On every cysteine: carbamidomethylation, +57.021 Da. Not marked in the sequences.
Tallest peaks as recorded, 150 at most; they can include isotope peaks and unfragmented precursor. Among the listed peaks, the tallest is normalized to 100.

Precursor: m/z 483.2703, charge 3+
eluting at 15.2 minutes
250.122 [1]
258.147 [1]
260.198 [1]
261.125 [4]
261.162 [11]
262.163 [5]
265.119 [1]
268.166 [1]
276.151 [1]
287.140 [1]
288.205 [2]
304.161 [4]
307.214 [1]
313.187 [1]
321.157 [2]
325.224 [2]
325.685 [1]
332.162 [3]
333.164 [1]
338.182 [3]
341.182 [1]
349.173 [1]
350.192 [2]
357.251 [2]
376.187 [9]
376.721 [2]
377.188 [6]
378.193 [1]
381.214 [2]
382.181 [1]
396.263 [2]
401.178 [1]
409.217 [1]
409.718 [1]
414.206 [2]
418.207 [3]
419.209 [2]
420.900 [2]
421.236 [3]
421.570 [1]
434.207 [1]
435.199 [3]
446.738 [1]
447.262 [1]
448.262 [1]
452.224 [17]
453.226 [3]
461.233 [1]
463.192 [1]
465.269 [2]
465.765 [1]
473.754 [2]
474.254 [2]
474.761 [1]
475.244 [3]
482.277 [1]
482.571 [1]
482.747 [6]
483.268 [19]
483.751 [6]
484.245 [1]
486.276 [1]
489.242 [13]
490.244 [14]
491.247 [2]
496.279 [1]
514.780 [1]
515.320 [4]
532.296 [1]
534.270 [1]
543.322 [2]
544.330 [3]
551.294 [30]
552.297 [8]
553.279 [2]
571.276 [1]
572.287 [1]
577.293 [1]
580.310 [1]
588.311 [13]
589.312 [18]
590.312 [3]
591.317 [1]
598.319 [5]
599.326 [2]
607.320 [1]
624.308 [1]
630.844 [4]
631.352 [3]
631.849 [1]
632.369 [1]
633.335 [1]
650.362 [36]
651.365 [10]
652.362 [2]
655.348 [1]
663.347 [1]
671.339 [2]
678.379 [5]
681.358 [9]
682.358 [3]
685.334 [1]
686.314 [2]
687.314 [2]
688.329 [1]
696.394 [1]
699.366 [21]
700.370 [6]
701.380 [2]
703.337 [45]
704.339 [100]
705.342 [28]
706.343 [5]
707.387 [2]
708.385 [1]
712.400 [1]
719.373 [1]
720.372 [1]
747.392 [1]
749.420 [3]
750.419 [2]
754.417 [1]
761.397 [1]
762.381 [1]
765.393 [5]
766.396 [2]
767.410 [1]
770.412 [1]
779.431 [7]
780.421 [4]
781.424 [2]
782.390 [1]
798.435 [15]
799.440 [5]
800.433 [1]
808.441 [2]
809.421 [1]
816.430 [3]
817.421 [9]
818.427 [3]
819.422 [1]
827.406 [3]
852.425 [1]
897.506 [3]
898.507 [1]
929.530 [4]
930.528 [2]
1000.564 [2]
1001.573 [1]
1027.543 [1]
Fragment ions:
y2: 338.18
y3: 452.22
y4: 551.29
y4++: 276.15
y5: 650.36
y5++: 325.69
b3: 325.22
b4: 396.26
b6: 598.32
b7: 699.37
b8: 798.44
b9: 897.51
y2-NH3: 321.16
y3-NH3: 435.20
y4-NH3: 534.27
y5-NH3: 633.34
y8-H2O++: 474.25
y10-H2O++: 553.28
b3-H2O: 307.21
b6-H2O: 580.31
b7-H2O: 681.36
b7-H2O++: 341.18
b8-H2O: 780.42
p+++: 483.27
VAS internal: 258.15
PVA internal: 268.17
VVN internal: 313.19
PVASDT internal: 571.28
y3 isotope: 453.23
y4 isotope: 552.30
b6 isotope: 599.33
y5 isotope: 651.37
b7-H2O isotope: 682.36
b7 isotope: 700.37
b7 2nd isotope: 701.38
b8-H2O isotope: 781.42
b8 isotope: 799.44
b9 isotope: 898.51
Best hit: KPVASDTVVVNYR
Conf.: very strong
PTMs: none
Calculated monoisotopic mass: 1446.7831 Da
Precursor mass error: +4.1 ppm
Explained intensity: 33%
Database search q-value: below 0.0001
Precursor neutral mass: 1446.789 Da
Order taken from the database: K1-V3, S5-D6, Y12-R13
Likely interfering peptide: FIDVANER (2+, m/z 482.25): b2 261.16, y2 304.16, b3 376.19, y3 418.21, y4 489.24, y5 588.31, y6 703.34

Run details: The proteins were cleaved with trypsin. Measured on Orbitrap Exploris 480 (HCD).